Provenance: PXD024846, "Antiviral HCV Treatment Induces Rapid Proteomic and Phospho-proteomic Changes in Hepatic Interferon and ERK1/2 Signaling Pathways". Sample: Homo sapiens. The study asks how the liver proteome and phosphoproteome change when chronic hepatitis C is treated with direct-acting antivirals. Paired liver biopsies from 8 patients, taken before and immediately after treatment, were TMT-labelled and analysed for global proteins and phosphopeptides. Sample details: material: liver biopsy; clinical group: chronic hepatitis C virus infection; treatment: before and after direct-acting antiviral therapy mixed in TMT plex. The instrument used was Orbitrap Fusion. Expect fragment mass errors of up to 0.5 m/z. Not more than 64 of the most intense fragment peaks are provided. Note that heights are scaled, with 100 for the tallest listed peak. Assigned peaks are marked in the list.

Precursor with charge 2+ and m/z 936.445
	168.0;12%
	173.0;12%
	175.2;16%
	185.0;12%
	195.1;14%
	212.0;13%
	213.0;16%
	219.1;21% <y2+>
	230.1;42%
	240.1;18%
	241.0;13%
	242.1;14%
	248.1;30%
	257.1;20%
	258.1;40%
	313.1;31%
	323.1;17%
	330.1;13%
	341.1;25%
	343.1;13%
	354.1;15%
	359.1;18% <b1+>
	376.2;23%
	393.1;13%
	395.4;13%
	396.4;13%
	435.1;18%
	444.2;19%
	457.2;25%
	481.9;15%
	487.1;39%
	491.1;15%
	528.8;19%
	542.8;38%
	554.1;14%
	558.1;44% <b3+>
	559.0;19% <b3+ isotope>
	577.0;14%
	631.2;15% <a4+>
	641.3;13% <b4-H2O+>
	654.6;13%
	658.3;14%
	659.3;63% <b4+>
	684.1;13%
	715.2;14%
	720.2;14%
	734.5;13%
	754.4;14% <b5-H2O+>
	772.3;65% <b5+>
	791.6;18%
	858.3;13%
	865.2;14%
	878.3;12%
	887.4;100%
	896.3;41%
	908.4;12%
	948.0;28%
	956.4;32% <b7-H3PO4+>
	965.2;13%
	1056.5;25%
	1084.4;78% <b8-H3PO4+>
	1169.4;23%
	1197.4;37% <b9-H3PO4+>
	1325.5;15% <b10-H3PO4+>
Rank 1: (+229.16)-EAQTLDS(+79.97)QIQETSI
Confidence: fairly high, 90%
Also possible: (+229.16)-EAQTLDSQIQET(+79.97)SI (very low, 5%)
Too few site-determining ions to place the modification firmly.
PTMs: a TMT 6/10/11-plex tag on the N-terminus and phosphorylation on S7; Elemental formula: C72[13C]4H128N18[15N]O33P; Theoretical neutral mass: 1870.8764 Da; Explained intensity: 29%; Bond coverage: 5 of 13; Neutral mass: 1870.875 Da; Order taken from the database: A2-Q3, D6-T12, S13-I14